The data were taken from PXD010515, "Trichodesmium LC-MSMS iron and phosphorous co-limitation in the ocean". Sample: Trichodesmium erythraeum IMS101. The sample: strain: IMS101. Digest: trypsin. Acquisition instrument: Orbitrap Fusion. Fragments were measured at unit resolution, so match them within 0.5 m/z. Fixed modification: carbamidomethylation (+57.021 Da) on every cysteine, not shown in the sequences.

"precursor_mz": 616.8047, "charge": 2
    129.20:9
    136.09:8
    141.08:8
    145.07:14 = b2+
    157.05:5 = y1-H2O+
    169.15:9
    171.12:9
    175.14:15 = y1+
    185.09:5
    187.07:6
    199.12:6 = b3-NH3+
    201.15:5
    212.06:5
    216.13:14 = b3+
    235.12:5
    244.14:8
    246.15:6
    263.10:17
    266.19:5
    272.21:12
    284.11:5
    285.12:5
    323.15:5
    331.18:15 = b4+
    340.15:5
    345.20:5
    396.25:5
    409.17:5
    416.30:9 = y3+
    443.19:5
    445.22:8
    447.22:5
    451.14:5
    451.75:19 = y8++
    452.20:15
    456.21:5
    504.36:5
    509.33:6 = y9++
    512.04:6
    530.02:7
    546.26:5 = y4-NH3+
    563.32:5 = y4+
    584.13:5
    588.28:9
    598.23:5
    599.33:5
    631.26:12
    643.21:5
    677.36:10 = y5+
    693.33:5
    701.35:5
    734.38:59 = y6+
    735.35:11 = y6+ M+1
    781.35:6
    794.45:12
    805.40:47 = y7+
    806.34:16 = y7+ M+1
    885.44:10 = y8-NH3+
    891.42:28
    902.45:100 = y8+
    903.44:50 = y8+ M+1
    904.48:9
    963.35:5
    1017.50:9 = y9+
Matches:
1) SGADPAGNFQLR [99%]
Formula: C52H81N17O18
Monoisotopic mass: 1231.5945 Da
Mass error: +0.2 ppm
Bonds covered: 9 of 11
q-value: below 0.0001
Source protein: Probable transcriptional regulatory protein Tery_2125 (Tery_2125, Q113G4)
Residues: 38-49
Species: Trichodesmium erythraeum
Measured neutral mass: 1231.595 Da
Order taken from the database: S1-G2, Q10-L11